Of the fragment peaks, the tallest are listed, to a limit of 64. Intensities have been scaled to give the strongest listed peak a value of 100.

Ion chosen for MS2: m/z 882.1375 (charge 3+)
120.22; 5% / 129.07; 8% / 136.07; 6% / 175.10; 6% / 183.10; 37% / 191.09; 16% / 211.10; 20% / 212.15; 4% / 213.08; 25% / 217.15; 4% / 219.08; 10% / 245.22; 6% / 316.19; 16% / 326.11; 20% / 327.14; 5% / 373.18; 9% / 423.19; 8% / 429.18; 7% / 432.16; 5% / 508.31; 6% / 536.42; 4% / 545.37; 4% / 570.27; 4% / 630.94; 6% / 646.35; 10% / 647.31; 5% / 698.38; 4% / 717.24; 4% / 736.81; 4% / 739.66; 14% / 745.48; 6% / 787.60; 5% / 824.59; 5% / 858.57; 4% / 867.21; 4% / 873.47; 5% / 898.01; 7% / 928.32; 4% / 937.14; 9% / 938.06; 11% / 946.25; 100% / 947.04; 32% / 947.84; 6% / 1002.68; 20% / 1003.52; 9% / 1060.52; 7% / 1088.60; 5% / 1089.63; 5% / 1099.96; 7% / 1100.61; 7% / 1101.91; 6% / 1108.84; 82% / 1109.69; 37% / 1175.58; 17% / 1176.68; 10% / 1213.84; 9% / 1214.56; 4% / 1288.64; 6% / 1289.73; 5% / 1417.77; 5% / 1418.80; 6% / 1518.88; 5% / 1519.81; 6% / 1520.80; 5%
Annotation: y(16)++ at 946.25 | y(19)++ at 1108.84 | y(17)++ at 1002.68 | y(10) at 1175.58 | b(3) at 316.19 | a(2) at 191.09 | y(19)+++ at 739.66 | b(2) at 219.08 | y(5) at 646.35 | y(10) isotope at 1176.68 | y(16)-H2O++ at 937.14 | y(21)++ at 1213.84 | y(6)++ at 373.18 | b(4) at 429.18 | y(1) at 175.10 | b(5)-H2O at 508.31 | y(6) at 745.48 | y(11) at 1288.64 | y(11) isotope at 1289.73 | y(5) isotope at 647.31 | y(3) at 432.16 | y(7) at 873.47 | y(9) at 1088.60 | imm F at 120.22 | y(13) at 1518.88 | y(12) at 1417.77 | y(22)+++ at 858.57 | y(4) at 545.37
Candidate: AFPLPDIPFQTELSSQQVTLKER (confident, 99%)
Precursor mass error: -0.1 ppm | Explained intensity: 54% | Bonds covered: 17 of 22 | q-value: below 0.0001 | Neutral mass: 2643.391 Da

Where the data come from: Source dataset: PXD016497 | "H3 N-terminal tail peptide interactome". Taxon: Xenopus laevis. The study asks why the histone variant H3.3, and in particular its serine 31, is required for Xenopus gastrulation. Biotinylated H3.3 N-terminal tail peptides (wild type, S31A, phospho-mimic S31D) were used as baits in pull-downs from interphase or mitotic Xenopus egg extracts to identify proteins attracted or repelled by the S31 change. Experimental condition: material: egg extract; extract: biotinylated H3.3 N-terminal tail peptide pull-down, streptavidin beads. Digestion enzyme: trypsin. Fragmentation by HCD; spectra measured on Orbitrap Fusion. MS2 resolution: low (0.5 m/z tolerance).